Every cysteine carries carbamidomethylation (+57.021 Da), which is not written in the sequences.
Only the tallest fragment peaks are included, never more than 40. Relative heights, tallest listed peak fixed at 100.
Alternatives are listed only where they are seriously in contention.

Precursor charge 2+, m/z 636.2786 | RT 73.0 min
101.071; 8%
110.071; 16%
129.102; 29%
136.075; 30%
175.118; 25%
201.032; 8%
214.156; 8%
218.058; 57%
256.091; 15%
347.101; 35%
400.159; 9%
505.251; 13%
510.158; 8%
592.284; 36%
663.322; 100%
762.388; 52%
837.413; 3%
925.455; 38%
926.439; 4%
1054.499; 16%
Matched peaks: imm. Y = 136.08, y1 = 175.12, b2 = 218.06, b3 = 347.10, y4 = 505.25, b4 = 510.16, y5 = 592.28, y6 = 663.32, y7 = 762.39, y8 = 925.46, y9 = 1054.50
Shortlist:
* GCEYVASGCIR (prob. 0.99)
Molecular formula: C51H82N16O18S2
Precursor error: -0.6 ppm
Intensity explained: 80%
Backbone bonds with an ion: 7 of 10
From protein: Crossover junction endodeoxyribonuclease RuvC (ruvC, Q88NJ2)

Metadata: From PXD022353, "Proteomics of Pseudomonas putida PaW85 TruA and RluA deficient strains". Sample species: Pseudomonas putida KT2440. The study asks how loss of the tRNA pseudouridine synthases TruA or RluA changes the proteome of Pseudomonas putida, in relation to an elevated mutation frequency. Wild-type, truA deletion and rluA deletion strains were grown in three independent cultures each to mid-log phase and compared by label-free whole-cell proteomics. Recorded for this sample: strain: PaW85 (KT2440 isogenic); material: whole cells; genotype: rluA deletion; medium: M9 glucose + casamino acids; time: mid-log phase. The protease here was trypsin. Mass spectrometer: LTQ Orbitrap XL.